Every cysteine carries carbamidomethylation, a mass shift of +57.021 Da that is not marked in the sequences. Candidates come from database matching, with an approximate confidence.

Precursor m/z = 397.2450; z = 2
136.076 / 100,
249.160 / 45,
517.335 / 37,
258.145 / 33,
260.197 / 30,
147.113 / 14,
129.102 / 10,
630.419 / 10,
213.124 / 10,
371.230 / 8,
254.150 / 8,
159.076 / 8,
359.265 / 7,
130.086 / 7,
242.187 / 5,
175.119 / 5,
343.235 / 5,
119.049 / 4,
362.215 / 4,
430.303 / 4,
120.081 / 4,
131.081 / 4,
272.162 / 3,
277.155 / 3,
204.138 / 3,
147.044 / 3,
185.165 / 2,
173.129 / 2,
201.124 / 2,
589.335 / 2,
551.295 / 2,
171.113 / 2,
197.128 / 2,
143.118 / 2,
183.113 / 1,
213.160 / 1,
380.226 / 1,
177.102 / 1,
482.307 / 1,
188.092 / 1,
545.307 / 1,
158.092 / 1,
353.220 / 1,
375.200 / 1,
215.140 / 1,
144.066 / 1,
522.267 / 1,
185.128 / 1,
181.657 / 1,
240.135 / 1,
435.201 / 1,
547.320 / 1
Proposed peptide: YISAVLK
Confidence: near certain
Competing matches: none close
Modifications: none; Molecular formula: C38H64N8O10; Calculated monoisotopic mass: 792.4745 Da; Intensity explained: 85%; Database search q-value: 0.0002; Protein: Putative S-adenosyl-L-methionine-dependent methyltransferase Rv3399 (Rv3399, P9WFH1); Location: 342-348; Species: Mycobacterium tuberculosis; Measured neutral mass: 792.475 Da; Residues the ladder does not order: none
Peaks accounted for: 136.076 = immonium Y, 249.160 = a2+, 517.335 = y5+, 258.145 = internal-SAV, 260.197 = y2+, 147.113 = y1+, 129.102 = y1-H2O+, 630.419 = y6+, 371.230 = internal-ISAV, 254.150 = internal-ISA-H2O, 159.076 = internal-SA, 359.265 = y3+, 130.086 = y1-NH3+, 242.187 = y2-H2O+, 430.303 = y4+, 131.081 = internal-SA-CO, 272.162 = internal-ISA, 277.155 = b2+, 185.165 = internal-VL-CO, 173.129 = internal-IS-CO, 201.124 = internal-IS, 171.113 = internal-AV, 143.118 = internal-AV-CO, 183.113 = internal-IS-H2O, 213.160 = internal-VL, 240.135 = internal-SAV-H2O

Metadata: This one is from Mycobacterium tuberculosis H37Rv. Proteins were subjected to digestion with trypsin. The instrument was Orbitrap Eclipse.